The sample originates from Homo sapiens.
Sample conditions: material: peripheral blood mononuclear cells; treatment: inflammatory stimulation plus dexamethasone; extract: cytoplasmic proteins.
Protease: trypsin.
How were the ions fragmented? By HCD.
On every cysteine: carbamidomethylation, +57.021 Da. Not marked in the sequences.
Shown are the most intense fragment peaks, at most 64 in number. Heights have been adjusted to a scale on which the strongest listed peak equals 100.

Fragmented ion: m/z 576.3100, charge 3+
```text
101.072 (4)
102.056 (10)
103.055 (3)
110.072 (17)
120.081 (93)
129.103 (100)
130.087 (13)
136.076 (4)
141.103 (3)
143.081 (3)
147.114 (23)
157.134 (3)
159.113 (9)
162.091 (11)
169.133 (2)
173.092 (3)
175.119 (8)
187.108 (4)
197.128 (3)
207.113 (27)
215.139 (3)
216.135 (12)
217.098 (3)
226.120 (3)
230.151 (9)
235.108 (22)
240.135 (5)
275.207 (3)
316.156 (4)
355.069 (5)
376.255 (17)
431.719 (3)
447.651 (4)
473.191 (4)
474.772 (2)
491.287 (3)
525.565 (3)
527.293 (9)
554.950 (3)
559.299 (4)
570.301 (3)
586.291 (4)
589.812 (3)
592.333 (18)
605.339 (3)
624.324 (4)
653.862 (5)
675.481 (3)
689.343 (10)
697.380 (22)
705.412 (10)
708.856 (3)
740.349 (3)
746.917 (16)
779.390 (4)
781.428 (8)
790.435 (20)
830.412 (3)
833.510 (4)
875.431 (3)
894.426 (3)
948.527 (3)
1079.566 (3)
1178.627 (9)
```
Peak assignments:
| m/z | ion |
|---|---|
| 129.103 | y1-H2O |
| 120.081 | imm F |
| 207.113 | a2 |
| 147.114 | y1 |
| 235.108 | b2 |
| 697.380 | y12²⁺ |
| 790.435 | y14²⁺ |
| 592.333 | y5 |
| 376.255 | y3 |
| 746.917 | y13²⁺ |
| 130.087 | y1-NH3 |
| 216.135 | internal SK |
| 102.056 | imm E |
| 705.412 | y6 |
| 159.113 | internal SV-CO |
| 230.151 | internal KT |
| 1178.627 | y10 |
| 527.293 | y14³⁺ |
| 781.428 | y14-H2O²⁺ |
| 653.862 | y11²⁺ |
| 187.108 | internal SV |
| 779.390 | b7 |
| 833.510 | y7 |
| 559.299 | b10-H2O²⁺ |
| 217.098 | b2-H2O |
| 215.139 | internal IT |
| 589.812 | y10²⁺ |
| 491.287 | y4 |
| 570.301 | prec-H2O³⁺ |
| 948.527 | y8 |
| 197.128 | internal IT-H2O |
| 275.207 | y2 |
| 894.426 | b8 |
| 474.772 | y8²⁺ |
Shortlist:
#1 FSVSKTEDKITDTKK 0.99
PTMs: none
Cleavages seen: 13 of 14
Protein: Serine/threonine-protein kinase WNK1 (WNK1, Q9H4A3)
Residues: 1958-1972
Protein's organism: Homo sapiens
Measured neutral mass: 1725.908 Da
Order taken from the database: T6-E7